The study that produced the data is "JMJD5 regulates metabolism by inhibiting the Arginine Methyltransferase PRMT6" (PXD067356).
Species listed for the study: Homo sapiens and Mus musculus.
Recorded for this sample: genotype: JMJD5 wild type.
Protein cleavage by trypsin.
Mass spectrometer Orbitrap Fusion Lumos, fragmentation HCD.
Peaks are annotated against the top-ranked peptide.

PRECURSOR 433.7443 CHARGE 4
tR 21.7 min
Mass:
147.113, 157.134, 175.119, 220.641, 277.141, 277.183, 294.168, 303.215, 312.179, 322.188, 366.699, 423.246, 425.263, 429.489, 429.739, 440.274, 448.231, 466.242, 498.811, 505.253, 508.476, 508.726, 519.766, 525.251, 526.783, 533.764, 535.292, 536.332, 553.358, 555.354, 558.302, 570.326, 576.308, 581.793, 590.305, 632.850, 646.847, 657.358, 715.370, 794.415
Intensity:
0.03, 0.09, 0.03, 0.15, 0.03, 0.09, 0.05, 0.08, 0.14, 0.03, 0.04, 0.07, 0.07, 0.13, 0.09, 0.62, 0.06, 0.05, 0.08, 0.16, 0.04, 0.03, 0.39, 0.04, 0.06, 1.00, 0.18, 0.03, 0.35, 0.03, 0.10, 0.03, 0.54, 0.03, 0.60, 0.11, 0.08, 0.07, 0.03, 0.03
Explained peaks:
147.11 y1
303.22 y2
440.27 y3
220.64 y3++
553.36 y4
277.18 y4++
366.70 b6++
448.23 b7++
505.25 b8++
533.76 b9++
590.31 b10++
646.85 b11++
423.25 y3-NH3
536.33 y4-NH3
570.33 y9-NH3++
525.25 b9-NH3++
581.79 b10-NH3++
429.49 p-NH3++++
294.17 int. HR
429.74 p-NH3++++ M+1
Best match: ARNSFRYNGLIHRK (secure)
PTMs: none | Elemental formula: C76H122N28O19 | Precursor neutral mass: 1730.948 Da